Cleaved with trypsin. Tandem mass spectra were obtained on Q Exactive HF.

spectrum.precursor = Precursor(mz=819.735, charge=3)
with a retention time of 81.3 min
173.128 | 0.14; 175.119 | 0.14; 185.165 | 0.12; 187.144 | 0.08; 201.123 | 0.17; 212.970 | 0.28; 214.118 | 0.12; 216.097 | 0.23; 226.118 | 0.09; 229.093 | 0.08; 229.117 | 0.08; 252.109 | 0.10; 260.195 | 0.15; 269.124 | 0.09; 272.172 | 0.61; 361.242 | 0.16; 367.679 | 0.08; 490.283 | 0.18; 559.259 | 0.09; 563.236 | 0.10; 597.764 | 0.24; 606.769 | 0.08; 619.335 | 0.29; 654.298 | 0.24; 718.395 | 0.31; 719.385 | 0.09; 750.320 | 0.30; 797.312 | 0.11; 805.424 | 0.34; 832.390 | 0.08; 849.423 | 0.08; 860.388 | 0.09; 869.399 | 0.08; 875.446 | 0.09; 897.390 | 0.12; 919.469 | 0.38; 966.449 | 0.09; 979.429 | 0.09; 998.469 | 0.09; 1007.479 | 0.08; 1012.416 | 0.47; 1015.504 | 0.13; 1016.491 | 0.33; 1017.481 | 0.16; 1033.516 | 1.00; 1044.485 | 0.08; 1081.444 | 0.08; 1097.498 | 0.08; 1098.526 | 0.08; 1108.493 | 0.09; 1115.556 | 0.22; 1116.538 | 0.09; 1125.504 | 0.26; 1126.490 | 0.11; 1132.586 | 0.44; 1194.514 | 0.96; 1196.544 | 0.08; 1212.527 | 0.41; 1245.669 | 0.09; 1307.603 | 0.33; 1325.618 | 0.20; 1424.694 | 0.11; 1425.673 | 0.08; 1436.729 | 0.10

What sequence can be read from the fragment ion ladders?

At charge 3+, a precursor m/z of 819.735 gives a neutral mass of 2456.183 Da.

y fragments, read from the C-terminus, starting with one water and one proton (19.018):
y2 260.195: +241.177 = a mass that would fit K + L/I
y3 361.242: +101.047 = T
y4 490.283: +129.041 = E
y5 619.335: +129.052 = E
y6 718.395: +99.060 = V
y7 805.424: +87.029 = S
y8 919.469: +114.045 = N
y9 1033.516: +114.047 = N
y10 1132.586: +99.070 = V
y11 1245.669: +113.083 = L/I
Last y ion to whole peptide (MH+): 1211.52 = an unassigned stretch

Here is the b series, read from the N-terminus and starting from a proton (1.007):
b2 216.097: +215.090 = a mass that would fit N + T, or Q + S
b? 750.320: +534.223 = an unassigned stretch
b? 897.390: +147.070 = F
b? 1012.416: +115.026 = D
b? 1125.504: +113.088 = L/I
b? 1212.527: +87.023 = S
b? 1325.618: +113.091 = L/I
b? 1424.694: +99.076 = V

Together the steps give [gap 215.090][gap 534.223]FDLSLVNNSVEET[gap 241.177], with each open stretch written as its mass. L = Leu or Ile.

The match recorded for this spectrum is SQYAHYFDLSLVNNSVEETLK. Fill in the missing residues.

215.090: SQ, 215.091 by calculation
534.223: YAHY, 534.223 by calculation
241.177: LK, 241.179 by calculation
Whole peptide: calculated 2456.186 Da, measured 2456.183.

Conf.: firm, 99%
Labelled peaks: internal LS-CO at 173.128, internal LS at 201.123, internal VN at 214.118, b2 at 216.097, internal NN at 229.093, internal DL at 229.117, y2 at 260.195, y3 at 361.242, y4 at 490.283, b10-H2O++ at 597.764, b10++ at 606.769, y5 at 619.335, b11-H2O++ at 654.298, y6 at 718.395, b6 at 750.320, y7 at 805.424, a7 at 869.399, b7 at 897.390, y8 at 919.469, b8 at 1012.416, y9-H2O at 1015.504, y9-NH3 at 1016.491, y9 at 1033.516, a9 at 1097.498, y10-NH3 at 1115.556, b9 at 1125.504, y10 at 1132.586, b10-H2O at 1194.514, b10 at 1212.527, y11 at 1245.669, b11-H2O at 1307.603, b11 at 1325.618, b12 at 1424.694